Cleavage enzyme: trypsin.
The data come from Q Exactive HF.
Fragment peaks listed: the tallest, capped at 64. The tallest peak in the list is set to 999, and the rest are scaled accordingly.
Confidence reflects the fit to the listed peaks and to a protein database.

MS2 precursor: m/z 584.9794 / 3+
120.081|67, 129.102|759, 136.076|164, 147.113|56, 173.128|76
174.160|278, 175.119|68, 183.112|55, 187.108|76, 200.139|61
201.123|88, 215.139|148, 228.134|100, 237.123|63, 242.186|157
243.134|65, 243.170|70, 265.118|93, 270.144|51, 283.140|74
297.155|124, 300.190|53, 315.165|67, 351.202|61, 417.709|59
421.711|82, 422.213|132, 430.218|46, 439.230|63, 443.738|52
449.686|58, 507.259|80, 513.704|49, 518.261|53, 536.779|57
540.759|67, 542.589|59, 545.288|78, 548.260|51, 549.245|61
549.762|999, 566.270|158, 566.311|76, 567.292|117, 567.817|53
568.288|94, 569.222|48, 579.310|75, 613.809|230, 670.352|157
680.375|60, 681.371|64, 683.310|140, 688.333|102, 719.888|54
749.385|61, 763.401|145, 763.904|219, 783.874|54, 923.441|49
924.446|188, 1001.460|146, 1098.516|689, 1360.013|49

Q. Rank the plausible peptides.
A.
1. GGLSVIKPPTDEQQQR [0.99]

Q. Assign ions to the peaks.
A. y1 (175.119); a3 (200.139); b3 (228.134); b4-H2O (297.155); int. LSV (300.190); b4 (315.165); y9-H2O^2 (540.759); y9^2 (549.762); y10^2 (613.809); y11^2 (670.352); y5 (688.333); y12^2 (719.888); y13^2 (763.401); y13^2+i (763.904); y8 (1001.460); y9 (1098.516)

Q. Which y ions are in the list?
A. y1, y5, y8, y9, y10, y11, y12 and y13.

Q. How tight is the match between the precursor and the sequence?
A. Since the calculated m/z is 584.9795, the error works out to -0.1 ppm.

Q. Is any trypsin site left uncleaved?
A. No, none.

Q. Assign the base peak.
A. The peak at m/z 549.762 is the ion y9^2, which here means the last 9 residues (PPTDEQQQR), charge 2+.